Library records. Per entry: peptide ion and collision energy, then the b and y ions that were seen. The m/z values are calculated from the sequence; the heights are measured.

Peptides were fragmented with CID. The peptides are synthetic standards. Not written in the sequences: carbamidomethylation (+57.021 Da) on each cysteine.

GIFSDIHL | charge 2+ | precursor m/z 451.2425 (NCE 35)
171.113	220	b2
269.161	30	y2
318.181	130	b3
366.190	440	y6(2+)
382.245	80	y3
385.695	30	b7(2+)
405.213	60	b4
422.732	70	y7(2+)
497.272	70	y4
520.240	50	b5
584.304	250	y5
633.324	30	b6
731.372	999	y6
770.383	30	b7

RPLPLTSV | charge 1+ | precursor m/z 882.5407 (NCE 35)
254.161	120	b2
306.166	70	y3
367.245	150	b3
419.250	40	y4
464.298	20	b4
516.303	889	y5
577.382	150	b5
629.387	160	y6
678.430	250	b6
726.440	350	y7
765.462	999	b7

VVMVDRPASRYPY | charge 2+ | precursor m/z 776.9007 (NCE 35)
279.134	90	y2
330.185	30	b3
427.214	20	y7(2+)
429.253	10	b4
442.197	80	y3
505.264	999	y8(2+)
544.280	20	b5
556.306	410	b10(2+)
562.778	20	y9(2+)
598.298	30	y4
612.312	40	y10(2+)
637.837	120	b11(2+)
677.832	100	y11(2+)
685.330	240	y5
686.364	290	b12(2+)
700.381	120	b6
727.366	20	y12(2+)
756.367	40	y6
853.420	410	y7
868.471	20	b8
955.503	40	b9
1009.521	20	y8
1111.604	100	b10

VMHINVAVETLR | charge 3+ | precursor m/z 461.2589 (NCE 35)
175.119	40	y1
259.650	40	y4(2+)
288.203	60	y2
309.184	380	y5(2+)
344.703	90	y6(2+)
347.689	90	b6(2+)
383.207	999	b7(2+)
389.251	280	y3
394.237	10	y7(2+)
432.742	689	b8(2+)
497.263	140	b9(2+)
518.293	779	y4
547.787	80	b10(2+)
576.330	20	y10(2+)
595.302	70	b5
604.329	20	b11(2+)
617.362	989	y5
688.399	80	y6
694.370	220	b6
765.408	410	b7
864.476	60	b8

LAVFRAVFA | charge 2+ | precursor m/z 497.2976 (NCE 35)
185.128	120	b2
237.123	529	y2
284.197	50	b3
336.192	20	y3
379.240	70	b7(2+)
405.237	240	y7(2+)
407.229	30	y4
431.265	40	b4
440.756	20	y8(2+)
452.774	599	b8(2+)
563.330	60	y5
587.366	60	b5
658.404	60	b6
710.398	260	y6
757.472	999	b7
809.467	370	y7
880.504	40	y8
904.540	40	b8

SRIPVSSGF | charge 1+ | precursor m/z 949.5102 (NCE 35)
357.224	182	b3
397.172	127	y4
553.346	145	b5
593.293	999	y6
640.378	73	b6
706.377	291	y7
727.410	91	b7
784.431	363	b8
862.478	73	y8